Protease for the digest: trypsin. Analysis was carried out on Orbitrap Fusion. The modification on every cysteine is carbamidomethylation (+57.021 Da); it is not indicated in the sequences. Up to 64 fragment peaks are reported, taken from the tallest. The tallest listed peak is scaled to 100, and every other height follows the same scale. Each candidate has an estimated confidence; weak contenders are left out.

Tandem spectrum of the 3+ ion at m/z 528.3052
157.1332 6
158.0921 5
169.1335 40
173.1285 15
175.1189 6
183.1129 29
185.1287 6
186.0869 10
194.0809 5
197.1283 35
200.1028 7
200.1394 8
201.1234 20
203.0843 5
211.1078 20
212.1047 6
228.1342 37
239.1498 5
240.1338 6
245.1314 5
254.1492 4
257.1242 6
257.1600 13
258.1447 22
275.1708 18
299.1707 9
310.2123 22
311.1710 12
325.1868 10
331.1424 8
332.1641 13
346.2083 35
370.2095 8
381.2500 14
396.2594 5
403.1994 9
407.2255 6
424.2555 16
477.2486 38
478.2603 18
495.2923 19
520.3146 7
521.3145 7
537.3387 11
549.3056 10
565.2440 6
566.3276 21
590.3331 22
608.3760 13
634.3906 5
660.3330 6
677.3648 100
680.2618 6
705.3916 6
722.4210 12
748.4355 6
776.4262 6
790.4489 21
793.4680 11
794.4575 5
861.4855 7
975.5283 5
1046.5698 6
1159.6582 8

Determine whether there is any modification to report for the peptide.
The answer is no.

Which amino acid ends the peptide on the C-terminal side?
K, that is, lysine.

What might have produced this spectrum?
LNPVLANALSLMAQK (0.99)

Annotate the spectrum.
275.17 y2; 346.21 y3; 477.25 y4; 590.33 y5; 677.36 y6; 790.45 y7; 861.49 y8; 975.53 y9; 1046.57 y10; 1159.66 y11; 228.13 b2; 325.19 b3; 424.26 b4; 537.34 b5; 608.38 b6; 722.42 b7; 257.16 y2-H2O; 258.14 y2-NH3; 660.33 y6-NH3; 211.11 b2-NH3; 407.23 b4-NH3; 520.31 b5-NH3; 705.39 b7-NH3; 776.43 b8-NH3; 200.14 a2; 396.26 a4; 157.13 internal LA-CO; 158.09 internal AN-CO; 169.13 internal PV-CO; 173.13 internal LS-CO; 183.11 internal LS-H2O; 185.13 internal LA; 186.09 internal AN; 197.13 internal PV; 200.10 internal AQ; 201.12 internal LS; 203.08 internal MA; 212.10 internal NP; 245.13 internal LM; 257.12 internal ANA; 299.17 internal LAN; 310.21 internal PVL; 311.17 internal NPV; 331.14 internal MAQ; 332.16 internal SLM; 370.21 internal LANA; 381.25 internal PVLA; 403.20 internal SLMA; 495.29 internal PVLAN; 566.33 internal PVLANA

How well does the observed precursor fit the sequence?
Against the calculated m/z of 528.3044, the error is +1.6 ppm.

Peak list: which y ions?
y2, y3, y4, y5, y6, y7, y8, y9, y10 and y11.